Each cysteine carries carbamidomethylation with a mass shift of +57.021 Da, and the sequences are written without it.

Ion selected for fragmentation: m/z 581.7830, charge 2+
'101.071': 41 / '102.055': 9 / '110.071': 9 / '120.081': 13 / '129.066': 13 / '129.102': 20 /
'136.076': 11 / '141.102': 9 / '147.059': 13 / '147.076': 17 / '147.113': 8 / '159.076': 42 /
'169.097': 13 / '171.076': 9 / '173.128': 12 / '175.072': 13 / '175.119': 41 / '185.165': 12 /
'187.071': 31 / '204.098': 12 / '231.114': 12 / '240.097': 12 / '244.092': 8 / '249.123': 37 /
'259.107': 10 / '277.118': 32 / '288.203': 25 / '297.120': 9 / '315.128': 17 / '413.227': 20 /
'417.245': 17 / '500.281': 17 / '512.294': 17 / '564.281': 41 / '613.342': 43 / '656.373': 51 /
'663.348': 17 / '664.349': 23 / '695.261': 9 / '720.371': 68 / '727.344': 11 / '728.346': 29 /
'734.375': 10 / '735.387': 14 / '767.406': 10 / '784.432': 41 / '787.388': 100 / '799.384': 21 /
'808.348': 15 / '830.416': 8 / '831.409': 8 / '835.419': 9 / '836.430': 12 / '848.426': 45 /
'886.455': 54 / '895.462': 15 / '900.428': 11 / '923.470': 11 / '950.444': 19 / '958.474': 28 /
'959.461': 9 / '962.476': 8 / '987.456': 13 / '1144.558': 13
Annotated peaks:
* 720.371 = y6
* 656.373 = y6-CH4SO
* 848.426 = y7
* 159.076 = a2
* 564.281 = y4
* 175.119 = y1
* 784.432 = y7-CH4SO
* 101.071 = Imm-Q
* 187.071 = b2
* 958.474 = y8-H2O
* 288.203 = y2
* 663.348 = y5
* 500.281 = y4-CH4SO
* 315.128 = b3
* 417.245 = y3
* 959.461 = y8-NH3
* 297.120 = b3-H2O
* 102.055 = Imm-E
* 830.416 = y7-H2O
* 831.409 = y7-NH3
Sequence: DAQQGVM(ox)ELR
Estimated confidence: 0.90
PTMs: oxidation on M7
Calculated monoisotopic mass: 1161.5448 Da
Precursor error: +5.7 ppm
Explained intensity: 42%
Bond coverage: 8 of 9
Residues the ladder does not order: D1-A2

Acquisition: Enzyme: trypsin. Where isotope peaks gave a fragment's charge, it was converted to its singly charged m/z.